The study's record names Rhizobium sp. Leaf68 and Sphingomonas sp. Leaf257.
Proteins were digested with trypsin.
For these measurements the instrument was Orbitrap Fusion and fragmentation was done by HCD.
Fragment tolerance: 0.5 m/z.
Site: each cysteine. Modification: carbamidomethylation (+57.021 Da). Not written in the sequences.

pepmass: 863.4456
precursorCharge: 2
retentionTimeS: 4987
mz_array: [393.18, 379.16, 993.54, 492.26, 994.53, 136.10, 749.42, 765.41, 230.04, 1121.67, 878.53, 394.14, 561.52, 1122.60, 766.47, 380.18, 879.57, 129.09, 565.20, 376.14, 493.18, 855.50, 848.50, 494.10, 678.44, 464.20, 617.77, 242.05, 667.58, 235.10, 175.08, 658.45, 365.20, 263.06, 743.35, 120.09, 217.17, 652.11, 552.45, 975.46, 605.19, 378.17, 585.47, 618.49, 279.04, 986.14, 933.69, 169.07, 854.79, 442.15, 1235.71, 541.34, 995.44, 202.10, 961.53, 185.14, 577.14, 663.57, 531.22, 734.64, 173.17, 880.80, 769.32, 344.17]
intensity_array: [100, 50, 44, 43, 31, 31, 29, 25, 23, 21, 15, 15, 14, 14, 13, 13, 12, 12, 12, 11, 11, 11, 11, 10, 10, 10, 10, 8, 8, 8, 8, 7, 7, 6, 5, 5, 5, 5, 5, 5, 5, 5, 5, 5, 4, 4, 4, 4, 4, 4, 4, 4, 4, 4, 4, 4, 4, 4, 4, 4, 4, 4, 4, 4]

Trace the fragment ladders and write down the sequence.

At charge 2+, a precursor m/z of 863.4456 gives a neutral mass of 1724.877 Da.

We read the y series from the C-terminus, starting from water plus a proton (19.018):
y1 175.08: +156.06 = R
y3 379.16: +204.08 = perhaps F + G, or G + M(+15.99) (order unknown)
y? 565.20: +186.04 = perhaps W, or A + D, or E + G, or S + V (order unknown)
y? 678.44: +113.24 = L/I
y? 765.41: +86.97 = S
y? 878.53: +113.12 = L/I
y? 993.54: +115.01 = D
y? 1121.67: +128.13 = K/Q
Gap between the last y ion and the whole peptide (MH+): 604.21 = an unassigned stretch

b series, read from the N-terminus, beginning at a proton (1.007):
b2 230.04: +229.03 = perhaps D + N, or K/Q + T (order unknown)
b3 393.18: +163.14 = Y
b4 492.26: +99.08 = V
b5 605.19: +112.93 = L/I
b7 848.50: +243.31 = perhaps D + K/Q, or E + N, or G + W, or R + S (order unknown)
b8 961.53: +113.03 = L/I

What the steps support is [gap 229.03]YVL(K/Q)DLSL[gap 186.04][gap 204.08]R; they leave the rest open. Leu and Ile weigh the same, so both are written L.

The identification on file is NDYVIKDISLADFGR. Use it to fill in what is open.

Gap 229.03 -> ND (229.070)
Gap 186.04 -> AD (186.064)
Gap 204.08 -> FG (204.090)
Calculated mass 1724.873 Da; observed 1724.877 Da.

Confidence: secure, 99%
Ions assigned:
- immonium F, 120.09
- immonium Y, 136.10
- y1, 175.08
- a2, 202.10
- b2, 230.04
- a3, 365.20
- b3-NH3, 376.14
- y3, 379.16
- y3+i, 380.18
- b3, 393.18
- b3+i, 394.14
- a4, 464.20
- b4, 492.26
- b4+i, 493.18
- y10(2+), 561.52
- y5, 565.20
- b5, 605.19
- y11(2+), 617.77
- y12-H2O(2+), 658.45
- y12(2+), 667.58
- y6, 678.44
- y7, 765.41
- y7+i, 766.47
- b7, 848.50
- y8, 878.53
- b8, 961.53
- y9-H2O, 975.46
- y9, 993.54
- y9+i, 994.53
- y10, 1121.67
- y10+i, 1122.60